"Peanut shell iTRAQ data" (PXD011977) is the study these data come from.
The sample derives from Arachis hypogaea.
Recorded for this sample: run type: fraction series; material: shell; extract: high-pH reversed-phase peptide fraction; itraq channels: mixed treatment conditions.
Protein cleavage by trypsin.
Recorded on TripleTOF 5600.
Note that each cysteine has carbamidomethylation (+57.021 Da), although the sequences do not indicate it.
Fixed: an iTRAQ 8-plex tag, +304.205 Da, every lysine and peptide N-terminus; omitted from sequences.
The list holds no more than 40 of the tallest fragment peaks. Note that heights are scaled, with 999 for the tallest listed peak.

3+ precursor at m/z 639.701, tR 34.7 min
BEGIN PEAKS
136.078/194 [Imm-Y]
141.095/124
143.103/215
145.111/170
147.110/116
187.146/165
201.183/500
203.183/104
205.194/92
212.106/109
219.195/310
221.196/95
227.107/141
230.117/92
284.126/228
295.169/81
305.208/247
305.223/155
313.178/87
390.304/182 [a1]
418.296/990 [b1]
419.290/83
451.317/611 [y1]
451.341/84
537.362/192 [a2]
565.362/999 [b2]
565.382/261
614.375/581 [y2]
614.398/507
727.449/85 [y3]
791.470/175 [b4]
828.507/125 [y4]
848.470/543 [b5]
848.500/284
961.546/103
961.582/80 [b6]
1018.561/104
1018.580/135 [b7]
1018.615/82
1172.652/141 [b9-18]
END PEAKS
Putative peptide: IFPEGLGATIYK (99%)
Formula: C77[13C]14H145N19[15N]2O23 | Theoretical neutral mass: 1916.1233 Da | Matched intensity: 53% | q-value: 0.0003 | Order not shown by the fragments: P3-E4